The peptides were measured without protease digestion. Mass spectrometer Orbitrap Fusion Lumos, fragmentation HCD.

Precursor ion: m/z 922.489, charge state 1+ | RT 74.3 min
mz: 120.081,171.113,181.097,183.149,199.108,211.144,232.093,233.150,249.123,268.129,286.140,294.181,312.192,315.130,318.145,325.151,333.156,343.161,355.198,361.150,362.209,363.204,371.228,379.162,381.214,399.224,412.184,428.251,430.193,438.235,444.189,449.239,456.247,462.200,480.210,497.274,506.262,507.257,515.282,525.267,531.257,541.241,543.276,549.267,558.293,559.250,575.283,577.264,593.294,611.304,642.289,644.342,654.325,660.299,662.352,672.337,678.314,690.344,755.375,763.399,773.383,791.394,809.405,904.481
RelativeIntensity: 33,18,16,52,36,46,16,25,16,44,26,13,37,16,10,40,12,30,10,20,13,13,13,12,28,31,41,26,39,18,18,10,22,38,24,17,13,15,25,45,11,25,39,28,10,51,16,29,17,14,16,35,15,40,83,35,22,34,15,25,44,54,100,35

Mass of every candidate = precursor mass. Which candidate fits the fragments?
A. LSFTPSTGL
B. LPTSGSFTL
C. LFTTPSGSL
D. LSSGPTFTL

B, namely LPTSGSFTL. Matched b and y fragment ions: 3 for A, 10 for B, 3 for C and 5 for D.

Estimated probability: 99%
Labelled peaks: y2 at 233.150; y6 at 611.304; y8 at 809.405; b2 at 211.144; b3 at 312.192; b4 at 399.224; b5 at 456.247; b6 at 543.276; b7 at 690.344; b8 at 791.394; y3-18 at 362.209; y4-18 at 449.239; y5-18 at 506.262; y6-18 at 593.294; b4-18 at 381.214; b5-18 at 438.235; b6-18 at 525.267; b7-18 at 672.337; b8-18 at 773.383; a2 at 183.149; a4 at 371.228; a5 at 428.251; a6 at 515.282; a7 at 662.352; a8 at 763.399; p-18 at 904.481; internal PT-28 at 171.113; internal PT-18 at 181.097; internal PT at 199.108; internal SGS at 232.093; internal FT at 249.123; internal PTS-18 at 268.129; internal PTS at 286.140; internal PTSG at 343.161; internal SGSF at 379.162; internal PTSGS at 430.193; internal PTSGSF at 577.264; Imm-F at 120.081